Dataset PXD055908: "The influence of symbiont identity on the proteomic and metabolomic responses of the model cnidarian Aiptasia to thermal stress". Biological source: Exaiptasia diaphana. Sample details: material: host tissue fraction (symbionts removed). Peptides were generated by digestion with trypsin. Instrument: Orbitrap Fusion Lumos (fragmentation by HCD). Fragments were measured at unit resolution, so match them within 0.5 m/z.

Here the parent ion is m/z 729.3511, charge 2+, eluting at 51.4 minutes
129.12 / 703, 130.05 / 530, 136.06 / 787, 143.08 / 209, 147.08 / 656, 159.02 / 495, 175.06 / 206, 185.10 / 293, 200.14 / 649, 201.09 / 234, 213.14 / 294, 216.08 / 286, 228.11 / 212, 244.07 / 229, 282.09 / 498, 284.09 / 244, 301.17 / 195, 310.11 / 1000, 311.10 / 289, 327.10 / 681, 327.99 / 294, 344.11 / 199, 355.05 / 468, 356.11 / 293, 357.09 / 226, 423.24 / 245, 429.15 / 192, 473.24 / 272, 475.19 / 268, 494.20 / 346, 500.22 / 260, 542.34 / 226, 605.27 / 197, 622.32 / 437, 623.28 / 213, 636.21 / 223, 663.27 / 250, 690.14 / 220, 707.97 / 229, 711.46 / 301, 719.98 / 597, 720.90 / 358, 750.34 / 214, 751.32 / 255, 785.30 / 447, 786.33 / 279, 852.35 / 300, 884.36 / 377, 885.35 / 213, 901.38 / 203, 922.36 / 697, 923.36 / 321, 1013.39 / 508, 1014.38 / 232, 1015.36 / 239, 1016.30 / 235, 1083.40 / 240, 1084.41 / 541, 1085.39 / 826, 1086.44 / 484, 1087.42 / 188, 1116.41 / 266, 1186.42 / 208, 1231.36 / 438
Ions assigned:
147.08  y1 +K
475.19  y4 +DNV
622.32  y5 +F
785.30  y6 +Y
884.36  y7 +V
1013.39  y8 +E
1084.41  y9 +A
159.02  b2 +AS
129.12  y1-H2O
228.11  y2-H2O
605.27  y5-NH3
719.98  parent-H2O^2
136.06  immonium Y
623.28  y5 isotope
786.33  y6 isotope
885.35  y7 isotope
1014.38  y8 isotope
Candidate: ASNTAEVYFDNVK, 99%
PTMs: none
Precursor mass error: +2.9 ppm
Matched intensity: 32%
Bond coverage: 8 of 12
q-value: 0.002
Order not shown by the fragments: A1-S2, N3-T4, D10-V12